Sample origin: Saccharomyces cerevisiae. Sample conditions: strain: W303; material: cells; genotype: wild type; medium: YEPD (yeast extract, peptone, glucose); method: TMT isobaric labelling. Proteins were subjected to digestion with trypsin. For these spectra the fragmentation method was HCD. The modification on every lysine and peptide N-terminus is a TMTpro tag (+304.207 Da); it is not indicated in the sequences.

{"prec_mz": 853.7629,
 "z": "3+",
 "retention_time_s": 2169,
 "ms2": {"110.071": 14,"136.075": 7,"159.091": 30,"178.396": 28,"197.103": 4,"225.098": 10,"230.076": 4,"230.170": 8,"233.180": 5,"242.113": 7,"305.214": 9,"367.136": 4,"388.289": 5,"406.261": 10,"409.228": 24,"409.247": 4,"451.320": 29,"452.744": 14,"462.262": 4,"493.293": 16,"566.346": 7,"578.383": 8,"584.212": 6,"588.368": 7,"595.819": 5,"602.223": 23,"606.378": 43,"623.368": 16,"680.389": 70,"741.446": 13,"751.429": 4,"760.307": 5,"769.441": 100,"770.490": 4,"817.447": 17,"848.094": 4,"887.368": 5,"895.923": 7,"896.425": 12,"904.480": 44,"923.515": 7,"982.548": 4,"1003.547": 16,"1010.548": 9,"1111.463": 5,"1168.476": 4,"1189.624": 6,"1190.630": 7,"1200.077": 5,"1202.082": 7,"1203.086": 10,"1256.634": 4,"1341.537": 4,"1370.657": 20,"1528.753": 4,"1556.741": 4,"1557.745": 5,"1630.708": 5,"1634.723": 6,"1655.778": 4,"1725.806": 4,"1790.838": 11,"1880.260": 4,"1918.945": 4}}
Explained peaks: {"y1 +K": 451.320, "y2 +D": 566.346, "y3 +G": 623.368, "y4 +G": 680.389, "y5 +H": 817.447, "y5²⁺": 409.228, "y6 +S": 904.480, "y6²⁺": 452.744, "y7 +V": 1003.547, "y8 +W": 1189.624, "y14": 1790.838, "y14²⁺": 895.923, "b1 +T": 406.261, "b2 +S": 493.293, "b3 +L": 606.378, "b4 +Y": 769.441, "b6 +PG": 923.515, "b7 +S": 1010.548, "b10 +MND": 1370.657, "b11 +W": 1556.741, "b3-H2O": 588.368, "b4-H2O": 751.429, "b13-NH3": 1725.806, "a3": 578.383, "a4": 741.446, "a7": 982.548, "parent-NH3³⁺": 848.094, "int SH-CO": 197.103, "int SH": 225.098, "int ND": 230.076, "int PGS": 242.113, "int HGGD": 367.136, "int PGSMND": 602.223, "imm(H)": 110.071, "imm(Y)": 136.075, "imm(W)": 159.091, "intact tag": 305.214, "y14²⁺ isotope": 896.425, "y8 isotope": 1190.630, "b11 isotope": 1557.745}
Rank 1: TSLYPGSMNDWVSHGGDK
Confidence: 0.99
Modified residues: only the fixed ones | Precursor error: -2.0 ppm | Bonds covered: 14 of 17 | Protein: Thiosulfate:glutathione sulfurtransferase (RDL1, Q12305) | Protein's organism: Saccharomyces cerevisiae | Neutral mass: 2558.267 Da | Order not fixed by the main ion series: P5-G6, M8-D10